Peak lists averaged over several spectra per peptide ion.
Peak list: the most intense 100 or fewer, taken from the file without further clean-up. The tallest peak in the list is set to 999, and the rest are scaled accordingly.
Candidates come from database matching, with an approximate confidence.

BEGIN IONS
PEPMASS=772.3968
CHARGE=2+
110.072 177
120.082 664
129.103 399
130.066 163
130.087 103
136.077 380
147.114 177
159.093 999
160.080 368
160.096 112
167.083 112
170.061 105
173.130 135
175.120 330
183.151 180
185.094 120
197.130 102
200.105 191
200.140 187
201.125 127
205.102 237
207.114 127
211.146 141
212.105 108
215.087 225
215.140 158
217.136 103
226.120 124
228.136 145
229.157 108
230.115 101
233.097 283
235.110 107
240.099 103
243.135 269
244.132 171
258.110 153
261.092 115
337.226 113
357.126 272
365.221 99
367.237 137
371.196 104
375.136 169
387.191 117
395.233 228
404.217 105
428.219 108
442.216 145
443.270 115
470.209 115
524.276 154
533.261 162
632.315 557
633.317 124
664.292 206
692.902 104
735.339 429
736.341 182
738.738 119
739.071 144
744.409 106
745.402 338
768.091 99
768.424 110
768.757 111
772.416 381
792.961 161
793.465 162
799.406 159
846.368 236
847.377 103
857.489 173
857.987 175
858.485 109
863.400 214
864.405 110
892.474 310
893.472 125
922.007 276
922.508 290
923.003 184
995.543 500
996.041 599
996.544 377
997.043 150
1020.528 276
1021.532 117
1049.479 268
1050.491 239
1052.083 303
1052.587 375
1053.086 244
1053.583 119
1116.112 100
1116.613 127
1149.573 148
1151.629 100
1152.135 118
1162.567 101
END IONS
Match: Q(-17.03)AVLEQFLGTNGQR
Probability correct: 99%
Runners-up: none found
PTMs: cyclisation to pyroglutamate on Q1; Molecular formula: C67H106N20O22; Intensity explained: 18%; From protein: Pantothenate kinase (coaA, P0A6I3); Position in protein: 73-86; Organism: Escherichia coli; Order not shown by the fragments: Q1-L4, G9-Q13
Fragment matches: 120.08 (immonium F), 175.12 (y1+), 367.24 (a4+), 395.23 (b4+), 524.28 (b5+), 632.32 (y6+), 633.32 (y6+ isotope), 745.40 (y7+), 799.41 (b7+), 892.47 (y8+), 893.47 (y8+ isotope), 1020.53 (y9+), 1021.53 (y9+ isotope), 1149.57 (y10+)

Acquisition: Sampled organism(s): Escherichia coli. Fragmented using HCD.